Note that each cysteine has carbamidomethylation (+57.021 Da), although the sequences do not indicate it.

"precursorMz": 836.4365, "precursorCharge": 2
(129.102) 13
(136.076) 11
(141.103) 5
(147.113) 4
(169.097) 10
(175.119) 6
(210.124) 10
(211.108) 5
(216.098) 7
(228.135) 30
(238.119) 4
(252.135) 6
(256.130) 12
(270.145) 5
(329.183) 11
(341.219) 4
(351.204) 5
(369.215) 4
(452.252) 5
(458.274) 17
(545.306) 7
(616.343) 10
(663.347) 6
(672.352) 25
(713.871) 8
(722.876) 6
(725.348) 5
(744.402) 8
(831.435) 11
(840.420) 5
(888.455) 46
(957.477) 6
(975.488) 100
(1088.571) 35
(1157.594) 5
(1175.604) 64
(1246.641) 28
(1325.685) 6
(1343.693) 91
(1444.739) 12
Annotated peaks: no assignments
Assignment: no reliable match

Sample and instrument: The origin of the sample is Borreliella burgdorferi. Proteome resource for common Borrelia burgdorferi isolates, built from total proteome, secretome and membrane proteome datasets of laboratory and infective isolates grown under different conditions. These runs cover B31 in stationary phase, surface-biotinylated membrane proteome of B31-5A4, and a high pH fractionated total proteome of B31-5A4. Sample details: run type: fraction series; strain: B31-5A4; extract: total proteome, high pH reversed-phase fractionation; fraction: fraction 13.